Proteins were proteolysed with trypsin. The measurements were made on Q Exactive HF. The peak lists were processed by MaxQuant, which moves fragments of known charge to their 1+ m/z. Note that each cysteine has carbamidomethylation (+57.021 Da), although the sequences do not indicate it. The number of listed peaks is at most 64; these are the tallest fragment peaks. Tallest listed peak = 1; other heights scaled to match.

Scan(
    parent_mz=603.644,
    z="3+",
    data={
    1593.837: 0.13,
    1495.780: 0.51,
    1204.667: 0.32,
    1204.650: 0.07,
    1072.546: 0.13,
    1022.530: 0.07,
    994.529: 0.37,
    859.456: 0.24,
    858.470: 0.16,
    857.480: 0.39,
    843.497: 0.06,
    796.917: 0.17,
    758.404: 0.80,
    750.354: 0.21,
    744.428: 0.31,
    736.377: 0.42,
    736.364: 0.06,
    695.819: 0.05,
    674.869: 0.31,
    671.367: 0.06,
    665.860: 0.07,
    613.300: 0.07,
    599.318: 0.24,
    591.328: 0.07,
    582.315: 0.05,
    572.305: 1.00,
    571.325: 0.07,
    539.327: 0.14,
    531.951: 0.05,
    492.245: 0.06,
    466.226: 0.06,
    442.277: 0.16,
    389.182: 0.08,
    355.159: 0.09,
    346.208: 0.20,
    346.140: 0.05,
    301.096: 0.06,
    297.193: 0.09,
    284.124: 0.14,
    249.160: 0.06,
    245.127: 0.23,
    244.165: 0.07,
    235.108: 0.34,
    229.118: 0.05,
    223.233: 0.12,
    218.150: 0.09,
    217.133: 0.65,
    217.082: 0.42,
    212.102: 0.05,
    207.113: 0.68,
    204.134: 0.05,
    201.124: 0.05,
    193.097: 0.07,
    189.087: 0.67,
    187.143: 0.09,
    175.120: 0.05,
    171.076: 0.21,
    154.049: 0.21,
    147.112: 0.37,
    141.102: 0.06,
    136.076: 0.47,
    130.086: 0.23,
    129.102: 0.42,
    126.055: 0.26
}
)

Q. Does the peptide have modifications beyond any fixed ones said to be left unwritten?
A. No, nothing to report.

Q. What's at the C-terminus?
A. Lysine (K).

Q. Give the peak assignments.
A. y6 at 572.31 | y8 at 758.40 | a2 at 189.09 | internal PF-CO at 217.13 | y15 at 1495.78 | b2 at 217.08 | y1-H2O at 129.10 | y9 at 857.48 | y10 at 994.53 | y1 at 147.11 | y12 at 1204.67 | y14++ at 674.87 | internal PFGSPL at 599.32 | y1-NH3 at 130.09 | internal PF at 245.13 | y4 at 346.21 | y16++ at 796.92 | internal PEG at 284.12 | y2 at 218.15 | internal PEGA at 355.16 | internal PFGS at 389.18 | y14-H2O++ at 665.86 | y7 at 671.37 | y2-NH3 at 201.12

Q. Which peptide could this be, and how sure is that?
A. SEPFGSPLHVSVPEGAAK (prob. 0.99)

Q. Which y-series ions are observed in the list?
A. y1, y2, y4, y6, y7, y8, y9, y10, y12, y14, y15 and y16.